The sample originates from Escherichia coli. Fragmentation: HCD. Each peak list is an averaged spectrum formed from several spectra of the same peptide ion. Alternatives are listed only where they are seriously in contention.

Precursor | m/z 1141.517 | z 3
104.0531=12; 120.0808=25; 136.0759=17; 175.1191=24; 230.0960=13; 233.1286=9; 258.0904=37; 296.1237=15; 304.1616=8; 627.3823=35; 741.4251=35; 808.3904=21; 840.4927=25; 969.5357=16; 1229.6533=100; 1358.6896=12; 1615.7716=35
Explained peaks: Imm-M at 104.0531; Imm-F at 120.0808; Imm-Y at 136.0759; y1 at 175.1191; int PC(cam)-CO at 230.0960; int PC(cam) at 258.0904; y2 at 304.1616; y5 at 627.3823; y6 at 741.4251; y13²⁺ at 808.3904; y7 at 840.4927; y8 at 969.5357; y10 at 1229.6533; y11 at 1358.6896; y13 at 1615.7716
Best hit: NDLSYAGNFLN(deam)MMFSTPC(cam)EPYEVNPILER
P(correct): 30%
Runners-up: NDLSYAGN(deam)FLNMMFSTPC(cam)EPYEVNPILER, 30%; N(deam)DLSYAGNFLNMMFSTPC(cam)EPYEVNPILER, 25%
Positional isomers that this scan does not fully resolve.
Protein's organism: Escherichia coli